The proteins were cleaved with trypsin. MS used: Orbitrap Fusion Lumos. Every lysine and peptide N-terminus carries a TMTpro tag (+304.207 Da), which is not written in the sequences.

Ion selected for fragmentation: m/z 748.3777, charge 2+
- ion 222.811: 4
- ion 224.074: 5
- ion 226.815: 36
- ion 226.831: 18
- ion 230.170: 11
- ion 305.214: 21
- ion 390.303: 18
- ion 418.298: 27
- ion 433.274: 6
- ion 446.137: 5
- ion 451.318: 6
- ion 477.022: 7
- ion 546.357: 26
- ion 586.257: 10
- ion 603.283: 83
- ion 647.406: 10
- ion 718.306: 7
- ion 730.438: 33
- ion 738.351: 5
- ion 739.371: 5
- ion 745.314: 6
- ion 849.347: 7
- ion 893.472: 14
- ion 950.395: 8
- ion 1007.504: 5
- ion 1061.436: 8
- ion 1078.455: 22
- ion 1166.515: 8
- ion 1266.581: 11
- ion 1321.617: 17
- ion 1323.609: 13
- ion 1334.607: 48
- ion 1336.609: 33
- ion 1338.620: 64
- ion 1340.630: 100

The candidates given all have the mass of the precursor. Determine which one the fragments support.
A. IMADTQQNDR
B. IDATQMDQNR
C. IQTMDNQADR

The answer is IQTMDNQADR, option C. Ion matches (b and y): 3 for A, 3 for B and 11 for C.

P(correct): 0.99
Explained peaks: 305.21 whole tag, 390.30 a1, 418.30 b1, 546.36 b2, 586.26 y5-NH3, 603.28 y5, 647.41 b3, 718.31 y6, 739.37 precursor-H2O²⁺, 849.35 y7, 893.47 b5, 950.40 y8, 1007.50 b6, 1061.44 y9-NH3, 1078.46 y9, 1321.62 b9